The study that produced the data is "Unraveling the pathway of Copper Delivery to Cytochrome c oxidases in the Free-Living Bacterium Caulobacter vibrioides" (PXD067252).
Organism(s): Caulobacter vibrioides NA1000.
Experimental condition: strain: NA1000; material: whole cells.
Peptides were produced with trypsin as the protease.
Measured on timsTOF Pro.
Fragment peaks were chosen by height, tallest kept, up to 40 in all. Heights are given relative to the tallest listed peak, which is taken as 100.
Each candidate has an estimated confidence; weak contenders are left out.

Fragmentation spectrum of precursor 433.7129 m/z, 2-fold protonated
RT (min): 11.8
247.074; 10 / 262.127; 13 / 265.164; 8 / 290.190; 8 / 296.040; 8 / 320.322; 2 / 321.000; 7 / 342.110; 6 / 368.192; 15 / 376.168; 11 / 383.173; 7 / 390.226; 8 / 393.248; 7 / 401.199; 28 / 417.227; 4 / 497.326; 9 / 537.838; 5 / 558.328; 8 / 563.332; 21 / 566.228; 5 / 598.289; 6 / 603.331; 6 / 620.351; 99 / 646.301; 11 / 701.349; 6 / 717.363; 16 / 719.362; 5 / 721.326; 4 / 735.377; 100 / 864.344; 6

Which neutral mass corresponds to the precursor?
865.411 Da. Working: subtract the proton mass 1.00728 from the m/z, then multiply by 2.

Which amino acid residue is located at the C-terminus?
The residue is arginine (R).

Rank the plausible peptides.
MDGKPYR, 0.95

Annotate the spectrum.
735.377 = y6, 620.351 = y5, 563.332 = y4, 717.363 = y6-H2O, 368.192 = y6^2+, 247.074 = b2, 417.227 = y3-H2O

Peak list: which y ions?
y4, y5 and y6.

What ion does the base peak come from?
m/z: 735.377 | Ion: y6 | Description: the last 6 residues (DGKPYR), charge 1+

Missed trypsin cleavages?
The peptide contains none.